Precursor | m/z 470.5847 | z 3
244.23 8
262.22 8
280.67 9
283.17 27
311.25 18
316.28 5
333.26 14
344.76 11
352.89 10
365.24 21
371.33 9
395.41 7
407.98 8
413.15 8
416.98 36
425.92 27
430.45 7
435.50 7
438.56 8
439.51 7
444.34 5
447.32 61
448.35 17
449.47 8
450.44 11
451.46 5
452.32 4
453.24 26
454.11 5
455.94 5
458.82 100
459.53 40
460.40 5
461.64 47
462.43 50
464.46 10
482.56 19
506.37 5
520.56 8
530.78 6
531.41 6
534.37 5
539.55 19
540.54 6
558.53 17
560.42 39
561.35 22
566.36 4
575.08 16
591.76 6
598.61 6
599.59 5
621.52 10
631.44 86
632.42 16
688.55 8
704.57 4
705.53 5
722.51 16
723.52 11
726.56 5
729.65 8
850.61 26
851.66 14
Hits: {"KIEYSTQLNASR": "99%"}
Mods: none | Precursor error: +0.9 ppm | Bonds covered: 8 of 11 | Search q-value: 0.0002 | Measured neutral mass: 1408.732 Da
Annotated peaks: y2-H2O (244.23); y2 (262.22); b5++ (311.25); y3-NH3 (316.28); y3 (333.26); y6++ (344.76); b6-H2O++ (352.89); b3 (371.33); y7++ (395.41); b7-H2O++ (416.98); b7++ (425.92); y4 (447.32); y4 iso1 (448.35); b8++ (482.56); a4 (506.37); y9++ (520.56); b4 (534.37); b9++ (539.55); y5 (560.42); b10++ (575.08); b5 (621.52); y6 (688.55); b6 (722.51); b7 (850.61); b7 iso1 (851.66)

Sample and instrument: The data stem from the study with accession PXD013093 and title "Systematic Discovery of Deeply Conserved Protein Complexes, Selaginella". Sample species: Selaginella moellendorffii. Sample conditions: run type: fraction series; material: green tissue; extract: native protein extract, size exclusion chromatography; fraction: SEC fraction 05. Protease used: trypsin. Instrument for these spectra: Orbitrap Fusion Lumos. MS2 resolution: low (0.5 m/z tolerance).